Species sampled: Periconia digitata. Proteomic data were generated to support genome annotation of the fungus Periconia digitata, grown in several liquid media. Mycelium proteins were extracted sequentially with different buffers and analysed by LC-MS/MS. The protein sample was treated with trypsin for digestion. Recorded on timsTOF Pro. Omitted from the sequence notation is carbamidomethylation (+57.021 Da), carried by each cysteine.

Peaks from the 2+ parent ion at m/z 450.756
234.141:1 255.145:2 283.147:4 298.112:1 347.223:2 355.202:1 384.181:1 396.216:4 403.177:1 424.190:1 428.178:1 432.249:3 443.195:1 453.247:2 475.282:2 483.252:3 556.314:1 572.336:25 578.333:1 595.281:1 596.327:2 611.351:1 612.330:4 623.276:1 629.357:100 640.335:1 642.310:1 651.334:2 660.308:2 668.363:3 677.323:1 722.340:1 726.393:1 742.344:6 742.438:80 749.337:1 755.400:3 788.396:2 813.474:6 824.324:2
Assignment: SALGPQLSK
Conf.: almost certain, 99%
Could also be: none close
Mods: none | Theoretical neutral mass: 899.5076 Da | Backbone bonds with an ion: 7 of 8 | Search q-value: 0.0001 | Protein: EDC4-like protein pdc1 beta-propeller domain-containing protein (PDIGIT_LOCUS6962, A0A9W4UDB8) | Residues: 1159-1167 | Organism: Periconia digitata | Precursor neutral mass: 899.497 Da | Stretches of unproven order: S8-K9
Ions assigned: y2 234.141, y3 347.223, y4 475.282, y5 572.336, y6 629.357, y7 742.438, y8 813.474, y6-H2O 611.351, y6-NH3 612.330